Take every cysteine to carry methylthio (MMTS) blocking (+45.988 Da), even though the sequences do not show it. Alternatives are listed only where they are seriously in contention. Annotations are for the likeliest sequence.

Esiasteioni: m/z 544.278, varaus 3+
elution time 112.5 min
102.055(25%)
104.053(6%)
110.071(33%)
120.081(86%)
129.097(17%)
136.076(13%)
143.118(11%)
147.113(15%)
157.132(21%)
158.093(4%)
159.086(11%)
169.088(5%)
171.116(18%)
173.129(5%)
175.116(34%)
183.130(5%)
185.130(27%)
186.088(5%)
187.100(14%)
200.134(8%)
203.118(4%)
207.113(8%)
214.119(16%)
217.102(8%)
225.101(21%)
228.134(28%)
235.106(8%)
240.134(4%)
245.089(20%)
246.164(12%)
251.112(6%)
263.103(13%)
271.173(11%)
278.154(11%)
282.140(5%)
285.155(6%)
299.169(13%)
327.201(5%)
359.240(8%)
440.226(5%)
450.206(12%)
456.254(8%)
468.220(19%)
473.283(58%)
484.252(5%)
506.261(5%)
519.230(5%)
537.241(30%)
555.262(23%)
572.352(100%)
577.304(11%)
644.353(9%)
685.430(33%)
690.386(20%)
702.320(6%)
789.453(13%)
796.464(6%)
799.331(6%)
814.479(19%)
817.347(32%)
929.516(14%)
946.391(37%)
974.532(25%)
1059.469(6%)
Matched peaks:
175.12	y1 +R
359.24	y3 +IA
473.28	y4 +N
572.35	y5 +V
685.43	y6 +I
814.48	y7 +E
225.10	b2 +HS
468.22	b5 +GSV
702.32	b7 +SF
817.35	b8 +D
946.39	b9 +E
1059.47	b10 +I
158.09	y1-NH3
456.25	y4-NH3
796.46	y7-H2O
450.21	b5-H2O
537.24	b6-H2O
799.33	b8-H2O
440.23	a5
157.13	internal-IA-CO
185.13	internal-IA
207.11	internal-SF-CO
214.12	internal-VN
228.13	internal-NI
235.11	internal-SF
263.10	internal-FD
299.17	internal-NIA
327.20	internal-IVN
102.06	imm. E
110.07	imm. H
120.08	imm. F
Possible peptides:
1) HSGSVSFDEIVNIAR | 99%
Mods: none; Monoisotopic mass: 1629.8111 Da; Matched intensity: 68%; Backbone bonds with an ion: 9 of 14; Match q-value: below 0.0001; Protein match: Large ribosomal subunit protein uL11 (RPL12, E1BTG1); Position in protein: 100-114; Protein's organism: Gallus gallus

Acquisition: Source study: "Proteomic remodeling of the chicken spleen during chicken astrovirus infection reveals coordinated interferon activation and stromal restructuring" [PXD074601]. The biological material was derived from Gallus gallus. Protein cleavage by trypsin. Spectra from Q Exactive.